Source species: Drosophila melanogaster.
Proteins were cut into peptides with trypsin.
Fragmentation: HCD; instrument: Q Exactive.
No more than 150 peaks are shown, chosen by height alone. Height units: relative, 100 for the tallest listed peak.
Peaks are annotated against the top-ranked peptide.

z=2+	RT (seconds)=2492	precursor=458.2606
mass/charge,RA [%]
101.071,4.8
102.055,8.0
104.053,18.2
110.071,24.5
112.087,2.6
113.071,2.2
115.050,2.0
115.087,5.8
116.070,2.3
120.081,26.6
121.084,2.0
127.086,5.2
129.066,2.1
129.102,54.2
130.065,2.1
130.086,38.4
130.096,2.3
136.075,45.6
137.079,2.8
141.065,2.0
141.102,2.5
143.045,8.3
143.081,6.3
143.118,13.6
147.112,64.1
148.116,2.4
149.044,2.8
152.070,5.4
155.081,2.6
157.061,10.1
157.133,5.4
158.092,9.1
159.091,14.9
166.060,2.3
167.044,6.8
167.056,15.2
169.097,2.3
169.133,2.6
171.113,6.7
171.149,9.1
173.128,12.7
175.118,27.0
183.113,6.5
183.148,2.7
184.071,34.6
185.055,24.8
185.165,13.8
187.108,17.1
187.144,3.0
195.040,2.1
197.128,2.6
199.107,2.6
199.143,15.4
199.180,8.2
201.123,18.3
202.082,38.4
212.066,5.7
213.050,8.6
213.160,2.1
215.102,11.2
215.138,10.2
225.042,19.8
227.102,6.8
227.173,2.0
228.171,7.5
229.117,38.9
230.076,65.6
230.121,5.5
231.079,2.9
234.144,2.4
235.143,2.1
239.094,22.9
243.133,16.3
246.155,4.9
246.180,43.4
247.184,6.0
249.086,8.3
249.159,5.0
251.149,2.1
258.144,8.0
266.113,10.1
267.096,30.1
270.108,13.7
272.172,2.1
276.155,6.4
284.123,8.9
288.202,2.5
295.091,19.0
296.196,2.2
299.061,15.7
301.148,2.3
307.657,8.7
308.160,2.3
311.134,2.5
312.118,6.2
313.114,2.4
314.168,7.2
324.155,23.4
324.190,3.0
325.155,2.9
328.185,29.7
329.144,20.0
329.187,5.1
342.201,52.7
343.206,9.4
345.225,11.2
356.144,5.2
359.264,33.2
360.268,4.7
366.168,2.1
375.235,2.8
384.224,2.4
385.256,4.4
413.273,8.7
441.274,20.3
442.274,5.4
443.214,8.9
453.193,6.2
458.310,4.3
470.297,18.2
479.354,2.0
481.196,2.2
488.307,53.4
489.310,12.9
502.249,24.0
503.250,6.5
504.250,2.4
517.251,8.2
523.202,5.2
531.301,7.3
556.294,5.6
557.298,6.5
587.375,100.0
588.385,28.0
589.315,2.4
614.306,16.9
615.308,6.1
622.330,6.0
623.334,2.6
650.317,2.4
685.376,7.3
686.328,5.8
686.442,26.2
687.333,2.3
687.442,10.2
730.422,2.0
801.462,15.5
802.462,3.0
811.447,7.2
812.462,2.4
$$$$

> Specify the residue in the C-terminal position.
Lysine, symbol K.

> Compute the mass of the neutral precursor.
The value is 914.507 Da, the product of (m/z − 1.00728) and 2.

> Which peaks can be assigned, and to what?
| m/z | ion |
|---|---|
| 147.112 | y1 |
| 246.180 | y2 |
| 359.264 | y3 |
| 488.307 | y4 |
| 587.375 | y5 |
| 686.442 | y6 |
| 801.462 | y7 |
| 230.076 | b2 |
| 329.144 | b3 |
| 129.102 | y1-H2O |
| 130.086 | y1-NH3 |
| 228.171 | y2-H2O |
| 470.297 | y4-H2O |
| 212.066 | b2-H2O |
| 213.050 | b2-NH3 |
| 311.134 | b3-H2O |
| 312.118 | b3-NH3 |
| 202.082 | a2 |
| 301.148 | a3 |
| 314.168 | internal DVV |
| 324.190 | internal VEL-H2O |
| 328.185 | internal VVE |
| 342.201 | internal VEL |
| 443.214 | internal DVVE |
| 102.055 | Imm-E |
| 148.116 | y1 isotope |
| 231.079 | b2 isotope |
| 247.184 | y2 isotope |
| 329.187 | internal VVE isotope |
| 343.206 | internal VEL isotope |
| 360.268 | y3 isotope |
| 489.310 | y4 isotope |
| 687.442 | y6 isotope |
| 802.462 | y7 isotope |

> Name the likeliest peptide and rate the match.
NDVVELVK
Reliability: confident
Also possible: nothing close

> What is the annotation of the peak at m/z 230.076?
The m/z 230.076 peak is b2, meaning the first 2 residues (ND), charge 1+.

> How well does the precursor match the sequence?
That is an error of -0.7 ppm, since the calculated m/z is 458.2609.

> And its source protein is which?
tRNA (cytosine(34)-C(5))-methyltransferase (Nsun2, Q9W4M9), residues 440 to 447.

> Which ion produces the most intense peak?
Ion: y5. m/z: 587.375. Corresponds to the last 5 residues (VELVK), charge 1+.